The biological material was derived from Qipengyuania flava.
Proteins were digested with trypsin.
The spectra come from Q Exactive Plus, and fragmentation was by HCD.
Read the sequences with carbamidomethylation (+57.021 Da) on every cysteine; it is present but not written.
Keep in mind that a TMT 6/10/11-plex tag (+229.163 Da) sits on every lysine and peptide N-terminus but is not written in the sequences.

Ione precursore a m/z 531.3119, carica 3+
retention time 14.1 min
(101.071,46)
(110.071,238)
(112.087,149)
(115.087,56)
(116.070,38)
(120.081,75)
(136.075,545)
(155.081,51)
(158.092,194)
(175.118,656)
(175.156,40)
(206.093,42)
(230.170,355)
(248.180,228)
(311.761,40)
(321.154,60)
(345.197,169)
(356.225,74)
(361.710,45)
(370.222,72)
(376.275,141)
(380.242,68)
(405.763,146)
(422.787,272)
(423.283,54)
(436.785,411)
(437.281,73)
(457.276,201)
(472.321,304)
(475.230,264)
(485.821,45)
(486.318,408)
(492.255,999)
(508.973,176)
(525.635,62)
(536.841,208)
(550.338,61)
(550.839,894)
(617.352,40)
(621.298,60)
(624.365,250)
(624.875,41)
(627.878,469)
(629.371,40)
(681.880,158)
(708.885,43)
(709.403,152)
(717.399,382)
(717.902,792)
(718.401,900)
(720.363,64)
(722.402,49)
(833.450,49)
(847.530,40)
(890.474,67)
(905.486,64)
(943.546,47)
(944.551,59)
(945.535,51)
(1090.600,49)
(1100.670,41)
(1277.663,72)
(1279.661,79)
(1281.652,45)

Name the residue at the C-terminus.
Arginine, i.e. R.

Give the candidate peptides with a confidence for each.
DKGLVEPGYR (confident)

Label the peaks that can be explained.
175.118 is y1; 492.255 is y4; 621.298 is y5; 720.363 is y6; 833.450 is y7; 890.474 is y8; 624.365 is y9++; 345.197 is b1; 380.242 is b3++; 436.785 is b4++; 486.318 is b5++; 1100.670 is b6; 550.839 is b6++; 627.878 is b8++; 709.403 is b9++; 158.092 is y1-NH3; 321.154 is y2-NH3; 475.230 is y4-NH3; 525.635 is precursor-NH3+++; 155.081 is PG internal; 112.087 is imm R-NH3; 136.075 is imm Y; 230.170 is whole tag

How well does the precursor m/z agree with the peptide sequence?
Calculated m/z 531.3118 implies an error of +0.2 ppm.